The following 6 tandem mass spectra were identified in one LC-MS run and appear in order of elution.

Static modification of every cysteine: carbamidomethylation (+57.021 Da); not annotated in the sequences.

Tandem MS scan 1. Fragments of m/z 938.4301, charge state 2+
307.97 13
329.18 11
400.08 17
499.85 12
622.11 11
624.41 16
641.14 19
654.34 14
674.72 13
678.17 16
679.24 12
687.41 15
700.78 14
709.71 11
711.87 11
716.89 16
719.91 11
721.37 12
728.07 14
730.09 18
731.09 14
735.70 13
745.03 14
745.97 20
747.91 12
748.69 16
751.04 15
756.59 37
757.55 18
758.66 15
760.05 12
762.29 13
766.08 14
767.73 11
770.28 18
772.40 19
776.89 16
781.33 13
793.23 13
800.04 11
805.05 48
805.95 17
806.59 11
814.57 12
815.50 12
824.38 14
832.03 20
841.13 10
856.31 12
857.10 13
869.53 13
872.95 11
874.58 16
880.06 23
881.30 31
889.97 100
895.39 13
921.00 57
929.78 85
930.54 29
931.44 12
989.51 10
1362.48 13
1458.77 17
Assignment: QMSAPDQEAERNDKEK [very likely, 90%]
Mass error: +1.5 ppm | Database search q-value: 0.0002 | Measured neutral mass: 1874.846 Da
Explained peaks:
b3-H2O 329.18
b4-H2O 400.08
y13-H2O++ 756.59
y6-NH3 772.40
y15++ 874.58
prec-H2O++ 929.78
y8 989.51
y12 1458.77

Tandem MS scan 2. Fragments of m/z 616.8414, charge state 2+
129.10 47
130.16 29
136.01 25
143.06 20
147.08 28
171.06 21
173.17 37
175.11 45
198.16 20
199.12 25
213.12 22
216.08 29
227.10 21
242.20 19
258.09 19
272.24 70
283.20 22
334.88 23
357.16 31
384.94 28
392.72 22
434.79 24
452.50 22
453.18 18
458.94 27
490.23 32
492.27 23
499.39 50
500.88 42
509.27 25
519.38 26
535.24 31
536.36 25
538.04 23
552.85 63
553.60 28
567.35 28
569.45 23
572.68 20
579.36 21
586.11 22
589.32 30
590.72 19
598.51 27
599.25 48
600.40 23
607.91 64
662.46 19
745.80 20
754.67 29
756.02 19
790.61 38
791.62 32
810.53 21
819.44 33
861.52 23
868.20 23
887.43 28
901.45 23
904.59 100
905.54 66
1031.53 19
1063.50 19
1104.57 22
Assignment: GASINQYKVPR [near certain, 99%]
Mass error: +0.8 ppm | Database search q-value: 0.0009 | Measured neutral mass: 1231.668 Da
Explained peaks:
b2 129.10
imm(Y) 136.01
y1 175.11
b3-H2O 198.16
b3 216.08
y2 272.24
y4 499.39
y9++ 552.85
prec-H2O++ 607.91
y5 662.46
y6 790.61
y7 904.59
y7 iso1 905.54
y9 1104.57

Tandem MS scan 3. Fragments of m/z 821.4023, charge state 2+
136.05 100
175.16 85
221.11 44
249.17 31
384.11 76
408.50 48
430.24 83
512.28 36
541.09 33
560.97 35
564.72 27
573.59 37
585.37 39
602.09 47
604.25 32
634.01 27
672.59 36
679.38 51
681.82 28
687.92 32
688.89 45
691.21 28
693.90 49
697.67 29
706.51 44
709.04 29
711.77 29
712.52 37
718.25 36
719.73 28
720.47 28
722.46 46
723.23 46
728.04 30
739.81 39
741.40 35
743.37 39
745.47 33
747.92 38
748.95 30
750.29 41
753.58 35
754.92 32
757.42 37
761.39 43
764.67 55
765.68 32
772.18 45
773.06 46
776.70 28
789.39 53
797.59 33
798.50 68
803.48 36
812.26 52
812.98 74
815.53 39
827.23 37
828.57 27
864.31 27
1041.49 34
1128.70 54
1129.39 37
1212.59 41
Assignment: YGYLSQDNVGDVRR [near certain, 99%]
Mass error: -0.4 ppm | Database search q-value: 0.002 | Measured neutral mass: 1640.790 Da
Explained peaks:
y1 175.16
b2 221.11
b3 384.11
y7++ 408.50
y3 430.24
y10-H2O++ or y10-NH3++ 564.72
y12++ 711.77
y13++ 739.81
prec-H2O++ 812.26
y7 815.53
b11 1212.59

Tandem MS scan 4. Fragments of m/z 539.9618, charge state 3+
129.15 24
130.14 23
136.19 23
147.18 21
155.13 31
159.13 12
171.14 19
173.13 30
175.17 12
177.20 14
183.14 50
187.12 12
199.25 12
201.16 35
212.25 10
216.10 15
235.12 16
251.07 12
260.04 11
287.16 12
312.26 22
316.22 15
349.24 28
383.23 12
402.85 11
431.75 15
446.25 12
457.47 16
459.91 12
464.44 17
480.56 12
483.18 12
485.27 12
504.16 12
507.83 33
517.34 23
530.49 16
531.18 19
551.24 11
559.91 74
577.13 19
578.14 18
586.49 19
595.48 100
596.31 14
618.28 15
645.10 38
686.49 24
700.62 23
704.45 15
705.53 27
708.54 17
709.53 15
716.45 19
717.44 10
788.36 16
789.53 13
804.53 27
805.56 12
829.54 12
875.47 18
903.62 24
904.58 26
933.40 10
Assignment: EAEVASQVVKLDTTK [near certain, 99%]
Mass error: +0.9 ppm | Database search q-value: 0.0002 | Measured neutral mass: 1616.864 Da
Explained peaks:
y1-H2O 129.15
y1 147.18
a2 173.13
y3++ 175.17
b2-H2O 183.14
b2 201.16
y3 349.24
y7++ 402.85
y4-H2O 446.25
b9++ 457.47
y4 464.44
y10++ 559.91
y11++ 595.48
y12++ 645.10
y6 705.53
y7 804.53
y7 iso1 805.56
y8 903.62

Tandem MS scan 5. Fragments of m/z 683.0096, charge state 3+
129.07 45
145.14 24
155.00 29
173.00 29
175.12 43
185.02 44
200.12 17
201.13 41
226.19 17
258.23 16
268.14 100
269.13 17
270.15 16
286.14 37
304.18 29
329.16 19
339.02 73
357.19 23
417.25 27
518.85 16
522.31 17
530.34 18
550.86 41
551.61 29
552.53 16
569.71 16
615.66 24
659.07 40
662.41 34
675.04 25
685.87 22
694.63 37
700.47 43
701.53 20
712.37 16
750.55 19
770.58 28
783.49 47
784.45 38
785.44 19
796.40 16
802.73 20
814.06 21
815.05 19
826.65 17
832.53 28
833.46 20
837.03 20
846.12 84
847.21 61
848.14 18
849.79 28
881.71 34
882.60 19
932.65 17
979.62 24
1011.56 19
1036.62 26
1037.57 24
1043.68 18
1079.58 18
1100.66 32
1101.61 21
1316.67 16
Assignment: [+42.0106]-AATASSEASEGPVM[+15.9949]GLINKR [near certain, 99%]
Mass error: +0.9 ppm | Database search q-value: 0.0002 | Measured neutral mass: 2046.007 Da
Explained peaks:
y1 175.12
b2 185.02
a3 258.23
b3-H2O 268.14
b3 286.14
a4 329.16
b4 357.19
y3 417.25
y9++ 522.31
y4 530.34
y10++ 550.86
y11++ or y18-H2O+++ 615.66
y12++ 659.07
y13++ 694.63
y6 700.47
y6 iso1 701.53
b16-H2O++ or y14-NH3++ 750.55
y15++ 802.73
y16-H2O++ 837.03
y16++ 846.12
y17++ 881.71
y9 1043.68
y10 1100.66
y10 iso1 1101.61
y12 1316.67

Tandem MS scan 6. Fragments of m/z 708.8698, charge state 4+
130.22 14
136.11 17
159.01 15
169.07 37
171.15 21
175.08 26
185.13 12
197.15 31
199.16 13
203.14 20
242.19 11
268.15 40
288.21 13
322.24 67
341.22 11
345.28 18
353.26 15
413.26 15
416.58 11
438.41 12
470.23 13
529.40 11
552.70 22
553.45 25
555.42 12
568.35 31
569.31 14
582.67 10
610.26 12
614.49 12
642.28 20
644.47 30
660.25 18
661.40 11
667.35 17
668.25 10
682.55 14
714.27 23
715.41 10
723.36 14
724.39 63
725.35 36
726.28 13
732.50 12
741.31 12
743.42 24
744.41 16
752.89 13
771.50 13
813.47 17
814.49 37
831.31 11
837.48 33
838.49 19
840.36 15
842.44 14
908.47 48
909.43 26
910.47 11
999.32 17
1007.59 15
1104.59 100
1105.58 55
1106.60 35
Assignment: TTGLTDAVQTGTGQLNGIPVALGVMDFR [very likely, 90%]
Mass error: +0.5 ppm | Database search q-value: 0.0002 | Organism: Arabidopsis thaliana | Measured neutral mass: 2831.450 Da
Explained peaks:
y1 175.08
b2-H2O 185.13
b2 203.14
b3-H2O 242.19
y2 322.24
a4 345.28
y4 568.35
y4 iso1 569.31
b7 660.25
y5 667.35
b15++ 723.36
y6 724.39
y6 iso1 725.35
y7 837.48
y7 iso1 838.49
y8 908.47
y8 iso1 909.43
y9 1007.59
y10 1104.59
y10 iso1 1105.58

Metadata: The analysed material came from Arabidopsis thaliana. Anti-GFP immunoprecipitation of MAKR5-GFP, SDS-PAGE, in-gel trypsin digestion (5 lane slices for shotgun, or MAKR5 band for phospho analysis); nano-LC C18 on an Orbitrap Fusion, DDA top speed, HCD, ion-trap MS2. The protease used was trypsin. Source instrument: Orbitrap Fusion. Expect fragment mass errors of up to 0.5 m/z.